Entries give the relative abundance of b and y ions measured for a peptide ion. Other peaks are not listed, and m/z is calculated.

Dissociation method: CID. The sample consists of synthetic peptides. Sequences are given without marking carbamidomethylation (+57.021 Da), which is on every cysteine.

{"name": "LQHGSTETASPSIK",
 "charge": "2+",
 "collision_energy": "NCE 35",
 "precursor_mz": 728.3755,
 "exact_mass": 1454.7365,
 "mz": [242.150, 379.209, 436.230, 444.282, 523.262, 531.314, 598.781, 602.351, 607.804, 624.310, 655.323, 671.833, 703.398, 753.353, 832.441, 854.400, 925.437, 933.489, 1012.469, 1020.521, 1077.542, 1196.554, 1214.601, 1309.638],
 "relInt": [3, 8, 2, 12, 3, 7, 22, 4, 100, 2, 3, 2, 8, 4, 5, 2, 6, 8, 9, 11, 33, 2, 18, 2],
 "ion": ["b(2)", "b(3)", "b(4)", "y(4)", "b(5)", "y(5)", "b(12)^2", "y(6)", "y(12)^2", "b(6)", "b(13)^2", "y(13)^2", "y(7)", "b(7)", "y(8)", "b(8)", "b(9)", "y(9)", "b(10)", "y(10)", "y(11)", "b(12)", "y(12)", "b(13)"]}

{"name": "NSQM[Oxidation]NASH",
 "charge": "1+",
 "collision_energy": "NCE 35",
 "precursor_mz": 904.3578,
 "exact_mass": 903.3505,
 "mz": [314.146, 330.141, 428.189, 477.176, 575.224, 591.219, 662.256, 703.283, 749.288, 790.315],
 "relInt": [4, 1, 24, 12, 56, 22, 100, 33, 70, 63],
 "ion": ["y(3)", "b(3)", "y(4)", "b(4)", "y(5)", "b(5)", "b(6)", "y(6)", "b(7)", "y(7)"]}

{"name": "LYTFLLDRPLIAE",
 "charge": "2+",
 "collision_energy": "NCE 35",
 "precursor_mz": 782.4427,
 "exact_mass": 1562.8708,
 "mz": [219.098, 277.155, 332.182, 378.202, 463.769, 525.271, 542.318, 593.845, 616.856, 638.355, 644.369, 673.398, 698.420, 708.916, 725.901, 751.439, 813.446, 866.466, 926.531, 1022.567, 1039.615, 1186.683, 1232.704, 1287.731, 1345.788, 1416.825],
 "relInt": [1, 2, 5, 2, 1, 4, 45, 3, 13, 13, 5, 79, 13, 100, 7, 22, 25, 9, 26, 57, 10, 4, 15, 5, 48, 1],
 "ion": ["y(2)", "b(2)", "y(3)", "b(3)", "y(8)^2", "b(4)", "y(5)", "y(10)^2", "b(10)^2", "b(5)", "y(11)^2", "b(11)^2", "y(6)", "b(12)^2", "y(12)^2", "b(6)", "y(7)", "b(7)", "y(8)", "b(8)", "y(9)", "y(10)", "b(10)", "y(11)", "b(11)", "b(12)"]}

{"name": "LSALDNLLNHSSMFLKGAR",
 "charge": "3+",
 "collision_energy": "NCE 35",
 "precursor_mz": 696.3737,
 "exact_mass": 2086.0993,
 "mz": [201.123, 246.156, 272.160, 303.178, 346.216, 385.245, 411.736, 431.272, 455.252, 498.768, 500.271, 544.357, 546.296, 567.298, 589.812, 614.314, 624.319, 633.328, 680.861, 691.425, 727.398, 737.403, 772.382, 794.425, 822.465, 828.924, 840.483, 851.938, 892.972, 908.480, 909.497, 921.483, 943.999, 954.525, 957.001, 987.515, 996.530, 1091.584, 1133.588, 1247.631],
 "relInt": [1, 2, 4, 7, 3, 3, 1, 9, 3, 5, 4, 7, 3, 12, 4, 5, 27, 5, 40, 4, 7, 17, 3, 48, 7, 4, 7, 100, 3, 52, 16, 3, 86, 1, 4, 48, 5, 1, 2, 2],
 "ion": ["b(2)", "y(2)", "b(3)", "y(3)", "y(6)^2", "b(4)", "y(7)^2", "y(4)", "y(8)^2", "y(9)^2", "b(5)", "y(5)", "b(10)^2", "y(10)^2", "b(11)^2", "b(6)", "y(11)^2", "b(12)^2", "y(12)^2", "y(6)", "b(7)", "y(13)^2", "b(14)^2", "y(14)^2", "y(7)", "b(15)^2", "b(8)", "y(15)^2", "b(16)^2", "y(16)^2", "y(8)", "b(17)^2", "y(17)^2", "b(9)", "b(18)^2", "y(18)^2", "y(9)", "b(10)", "y(10)", "y(11)"]}

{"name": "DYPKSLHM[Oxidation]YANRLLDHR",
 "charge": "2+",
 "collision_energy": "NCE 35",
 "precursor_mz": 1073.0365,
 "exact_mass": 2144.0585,
 "mz": [312.178, 933.991, 994.554, 1015.523, 1718.868, 1769.923, 1833.895, 1970.954],
 "relInt": [26, 3, 3, 100, 15, 46, 77, 5],
 "ion": ["y(2)", "y(15)^2", "y(8)", "y(16)^2", "b(14)", "y(14)", "b(15)", "b(16)"]}

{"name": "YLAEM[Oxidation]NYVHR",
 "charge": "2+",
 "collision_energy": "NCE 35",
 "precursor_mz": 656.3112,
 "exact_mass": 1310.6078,
 "mz": [277.155, 312.178, 348.192, 411.246, 418.198, 477.234, 482.719, 518.237, 574.310, 624.270, 688.353, 738.313, 835.388, 901.376, 964.431, 1000.444, 1035.468, 1137.503],
 "relInt": [11, 15, 5, 14, 4, 4, 7, 65, 18, 100, 13, 1, 18, 5, 16, 4, 35, 11],
 "ion": ["b(2)", "y(2)", "b(3)", "y(3)", "y(6)^2", "b(4)", "y(7)^2", "y(8)^2", "y(4)", "b(5)", "y(5)", "b(6)", "y(6)", "b(7)", "y(7)", "b(8)", "y(8)", "b(9)"]}

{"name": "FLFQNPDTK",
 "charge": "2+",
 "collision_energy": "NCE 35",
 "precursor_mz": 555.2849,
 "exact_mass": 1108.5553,
 "mz": [230.624, 248.160, 261.160, 363.187, 408.228, 425.209, 460.240, 536.287, 574.283, 650.330, 702.342, 849.410, 862.409, 962.494, 963.457],
 "relInt": [1, 10, 27, 6, 8, 22, 18, 8, 22, 11, 22, 100, 16, 3, 4],
 "ion": ["y(4)^2", "y(2)", "b(2)", "y(3)", "b(3)", "y(7)^2", "y(4)", "b(4)", "y(5)", "b(5)", "y(6)", "y(7)", "b(7)", "y(8)", "b(8)"]}

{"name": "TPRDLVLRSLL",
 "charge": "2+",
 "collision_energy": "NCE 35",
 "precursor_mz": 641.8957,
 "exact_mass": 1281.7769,
 "mz": [470.236, 476.290, 542.846, 576.348, 591.372, 700.472, 813.556, 928.583],
 "relInt": [50, 50, 75, 100, 25, 25, 100, 50],
 "ion": ["b(4)", "b(8)^2", "y(9)^2", "b(10)^2", "y(10)^2", "y(6)", "y(7)", "y(8)"]}

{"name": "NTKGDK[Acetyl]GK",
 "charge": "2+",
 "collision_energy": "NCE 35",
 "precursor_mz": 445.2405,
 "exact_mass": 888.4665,
 "mz": [147.113, 201.111, 204.134, 216.098, 258.624, 337.695, 344.193, 372.188, 374.240, 388.219, 401.214, 489.267, 516.241, 546.288, 674.383, 686.347, 743.368, 775.431],
 "relInt": [6, 2, 4, 13, 4, 36, 12, 5, 62, 51, 5, 6, 44, 100, 53, 5, 10, 3],
 "ion": ["y(1)", "b(4)^2", "y(2)", "b(2)", "b(5)^2", "y(6)^2", "b(3)", "b(7)^2", "y(3)", "y(7)^2", "b(4)", "y(4)", "b(5)", "y(5)", "y(6)", "b(6)", "b(7)", "y(7)"]}

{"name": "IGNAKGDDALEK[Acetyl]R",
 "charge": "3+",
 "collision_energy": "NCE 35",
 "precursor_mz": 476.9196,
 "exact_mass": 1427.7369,
 "mz": [171.113, 175.119, 237.637, 285.156, 294.179, 328.672, 329.698, 345.224, 356.193, 386.185, 387.211, 421.704, 444.725, 474.267, 484.288, 537.283, 541.309, 542.767, 572.801, 587.351, 627.820, 629.823, 656.336, 658.388, 771.363, 773.415, 842.400, 955.484],
 "relInt": [6, 11, 4, 5, 45, 5, 4, 79, 6, 10, 2, 28, 2, 2, 3, 5, 3, 11, 5, 53, 6, 68, 5, 100, 6, 1, 63, 4],
 "ion": ["b(2)", "y(1)", "y(3)^2", "b(3)", "y(4)^2", "b(7)^2", "y(5)^2", "y(2)", "b(4)", "b(8)^2", "y(6)^2", "b(9)^2", "y(7)^2", "y(3)", "b(5)", "y(9)^2", "b(6)", "b(11)^2", "y(10)^2", "y(4)", "b(12)^2", "y(11)^2", "b(7)", "y(5)", "b(8)", "y(6)", "b(9)", "b(10)"]}

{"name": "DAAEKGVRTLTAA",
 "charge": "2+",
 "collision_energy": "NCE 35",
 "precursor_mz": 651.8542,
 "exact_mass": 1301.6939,
 "mz": [187.071, 258.108, 262.140, 316.690, 366.224, 375.224, 387.151, 414.222, 458.782, 464.746, 476.271, 515.246, 521.288, 523.304, 558.822, 571.812, 572.267, 594.341, 607.330, 632.373, 671.336, 731.441, 788.462, 827.437, 916.557, 928.485, 1041.569, 1045.600, 1116.637, 1142.616],
 "relInt": [4, 13, 2, 3, 2, 20, 12, 6, 15, 6, 3, 6, 16, 10, 24, 22, 17, 72, 35, 26, 6, 24, 100, 17, 32, 5, 14, 10, 2, 2],
 "ion": ["b(2)", "b(3)", "y(3)", "y(6)^2", "y(7)^2", "y(4)", "b(4)", "b(8)^2", "y(9)^2", "b(9)^2", "y(5)", "b(5)", "b(10)^2", "y(10)^2", "y(11)^2", "b(11)^2", "b(6)", "y(12)^2", "b(12)^2", "y(6)", "b(7)", "y(7)", "y(8)", "b(8)", "y(9)", "b(9)", "b(10)", "y(10)", "y(11)", "b(11)"]}

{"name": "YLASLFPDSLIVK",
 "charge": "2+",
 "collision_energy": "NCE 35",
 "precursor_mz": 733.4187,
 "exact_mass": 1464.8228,
 "mz": [277.155, 348.192, 359.265, 435.224, 459.768, 472.349, 548.308, 559.381, 595.345, 651.887, 674.408, 695.376, 771.461, 792.429, 907.456, 918.529, 1031.614, 1107.572, 1118.646, 1189.683, 1220.656, 1302.767, 1319.725],
 "relInt": [8, 4, 1, 5, 4, 2, 18, 3, 5, 5, 3, 22, 70, 1, 1, 100, 13, 1, 18, 23, 2, 1, 4],
 "ion": ["b(2)", "b(3)", "y(3)", "b(4)", "y(8)^2", "y(4)", "b(5)", "y(5)", "y(11)^2", "y(12)^2", "y(6)", "b(6)", "y(7)", "b(7)", "b(8)", "y(8)", "y(9)", "b(10)", "y(10)", "y(11)", "b(11)", "y(12)", "b(12)"]}

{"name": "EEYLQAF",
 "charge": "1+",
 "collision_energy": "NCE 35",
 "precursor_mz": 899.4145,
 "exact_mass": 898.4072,
 "mz": [365.182, 422.156, 478.266, 535.240, 641.329, 663.298, 734.336],
 "relInt": [10, 10, 6, 10, 8, 38, 100],
 "ion": ["y(3)", "b(3)", "y(4)", "b(4)", "y(5)", "b(5)", "b(6)"]}